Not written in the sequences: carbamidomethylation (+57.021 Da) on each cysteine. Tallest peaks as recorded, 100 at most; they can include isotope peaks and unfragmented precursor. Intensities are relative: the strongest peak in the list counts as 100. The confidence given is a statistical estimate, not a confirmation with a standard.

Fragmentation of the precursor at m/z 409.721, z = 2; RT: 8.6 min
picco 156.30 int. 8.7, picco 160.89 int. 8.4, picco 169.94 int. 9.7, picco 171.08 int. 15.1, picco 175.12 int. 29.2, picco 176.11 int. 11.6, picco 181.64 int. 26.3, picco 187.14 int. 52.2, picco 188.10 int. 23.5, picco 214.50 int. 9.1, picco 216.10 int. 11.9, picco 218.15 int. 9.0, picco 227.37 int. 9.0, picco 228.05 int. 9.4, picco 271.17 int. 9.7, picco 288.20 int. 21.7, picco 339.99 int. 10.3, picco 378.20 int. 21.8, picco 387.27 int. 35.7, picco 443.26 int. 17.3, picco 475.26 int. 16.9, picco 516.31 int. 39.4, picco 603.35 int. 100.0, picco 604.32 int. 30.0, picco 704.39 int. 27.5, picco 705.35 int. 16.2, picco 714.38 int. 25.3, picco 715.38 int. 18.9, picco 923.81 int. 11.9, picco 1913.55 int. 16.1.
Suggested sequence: NTSEVLR [confident]
Mods: none; Monoisotopic mass: 817.4294 Da; Intensity explained: 46%; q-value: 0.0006; Protein match: Peroxiredoxin PRX1, mitochondrial (PRX1, P34227); Organism: Saccharomyces cerevisiae; Observed mass: 817.427 Da; Residues whose order the peaks leave open: none
Peaks accounted for:
m/z 175.12: y1
m/z 188.10: a2
m/z 216.10: b2
m/z 271.17: y2-NH3
m/z 288.20: y2
m/z 387.27: y3
m/z 516.31: y4
m/z 603.35: y5
m/z 704.39: y6

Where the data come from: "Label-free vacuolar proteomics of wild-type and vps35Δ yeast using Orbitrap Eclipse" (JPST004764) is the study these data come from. Sample species: Saccharomyces cerevisiae. enzyme=trypsin. Which instrument and fragmentation? Orbitrap Eclipse and HCD.